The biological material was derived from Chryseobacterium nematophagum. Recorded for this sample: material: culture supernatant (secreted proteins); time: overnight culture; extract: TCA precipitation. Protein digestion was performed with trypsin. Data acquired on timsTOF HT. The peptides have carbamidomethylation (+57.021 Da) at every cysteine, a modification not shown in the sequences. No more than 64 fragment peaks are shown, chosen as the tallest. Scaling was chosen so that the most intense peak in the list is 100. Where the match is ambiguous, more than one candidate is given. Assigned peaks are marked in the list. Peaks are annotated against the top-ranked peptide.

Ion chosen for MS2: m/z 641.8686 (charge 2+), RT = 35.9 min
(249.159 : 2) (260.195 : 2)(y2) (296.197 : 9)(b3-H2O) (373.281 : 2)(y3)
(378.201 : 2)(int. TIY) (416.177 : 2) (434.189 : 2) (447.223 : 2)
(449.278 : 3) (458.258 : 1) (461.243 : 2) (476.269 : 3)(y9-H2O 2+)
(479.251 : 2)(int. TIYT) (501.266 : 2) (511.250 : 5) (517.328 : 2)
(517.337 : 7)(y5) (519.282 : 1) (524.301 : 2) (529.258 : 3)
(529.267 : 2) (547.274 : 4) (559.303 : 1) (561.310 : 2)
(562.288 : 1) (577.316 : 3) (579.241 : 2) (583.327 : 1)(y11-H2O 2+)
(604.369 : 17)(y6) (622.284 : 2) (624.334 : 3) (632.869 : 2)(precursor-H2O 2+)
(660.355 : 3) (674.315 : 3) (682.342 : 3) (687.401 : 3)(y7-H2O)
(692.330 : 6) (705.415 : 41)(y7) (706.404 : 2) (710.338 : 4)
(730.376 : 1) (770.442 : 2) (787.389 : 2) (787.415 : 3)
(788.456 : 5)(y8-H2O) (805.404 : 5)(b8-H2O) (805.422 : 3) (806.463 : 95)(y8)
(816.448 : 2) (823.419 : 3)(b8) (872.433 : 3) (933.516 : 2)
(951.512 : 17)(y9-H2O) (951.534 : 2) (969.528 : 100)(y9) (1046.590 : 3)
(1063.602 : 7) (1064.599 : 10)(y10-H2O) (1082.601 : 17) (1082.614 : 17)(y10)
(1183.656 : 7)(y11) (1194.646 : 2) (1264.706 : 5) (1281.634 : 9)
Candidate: VTIYTTSGSIIK - 99%
Modifications: none
Error: +3.6 ppm
Backbone bonds with an ion: 10 of 11
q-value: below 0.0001
Neutral mass: 1281.723 Da